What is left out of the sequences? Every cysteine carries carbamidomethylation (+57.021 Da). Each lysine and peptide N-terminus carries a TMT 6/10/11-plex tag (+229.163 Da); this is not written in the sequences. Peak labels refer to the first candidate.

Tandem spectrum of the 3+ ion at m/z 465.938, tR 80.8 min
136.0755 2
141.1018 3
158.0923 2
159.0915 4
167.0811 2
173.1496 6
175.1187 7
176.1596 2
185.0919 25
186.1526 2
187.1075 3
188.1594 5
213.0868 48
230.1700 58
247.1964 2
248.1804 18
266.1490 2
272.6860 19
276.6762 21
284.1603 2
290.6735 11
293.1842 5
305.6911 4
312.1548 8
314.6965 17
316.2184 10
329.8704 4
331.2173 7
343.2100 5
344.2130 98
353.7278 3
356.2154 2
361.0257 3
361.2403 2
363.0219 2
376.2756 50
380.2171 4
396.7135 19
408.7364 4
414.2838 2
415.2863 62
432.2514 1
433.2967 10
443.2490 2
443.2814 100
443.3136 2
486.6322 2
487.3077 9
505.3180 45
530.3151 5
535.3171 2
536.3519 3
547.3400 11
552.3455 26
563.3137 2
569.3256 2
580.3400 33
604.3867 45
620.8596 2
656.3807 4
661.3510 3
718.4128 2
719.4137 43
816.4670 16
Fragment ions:
  185.0919 int PD-CO
  213.0868 int PD
  230.1700 tag ion
  290.6735 b3++
  312.1548 int PDV
  316.2184 a1+
  344.2130 b1+
  376.2756 y1+
  396.7135 b5++
  408.7364 y5++
  415.2863 a2+
  443.2814 b2+
  487.3077 y2-H2O+
  505.3180 y2+
  552.3455 a3+
  563.3137 b3-NH3+
  580.3400 b3+
  604.3867 y3+
  719.4137 y4+
  816.4670 y5+
Call: NVHPDVEK
Confidence in the match: 99%
PTMs: only the fixed ones | Chemical formula: C56[13C]8H104N14[15N]2O18 | Theoretical neutral mass: 1394.7924 Da | Cleavages seen: 7 of 7 | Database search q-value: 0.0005 | Organism: Homo sapiens | Residues the ladder does not order: none

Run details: The sample originates from Homo sapiens. The sample: material: lung tissue; clinical group: never-smoker lung adenocarcinoma without EGFR or ALK alteration; extract: tryptic peptides, high-pH reversed-phase fraction, global proteome; fraction: 6. Proteins were cut into peptides with trypsin. Precursors were fragmented using HCD; instrument: Q Exactive.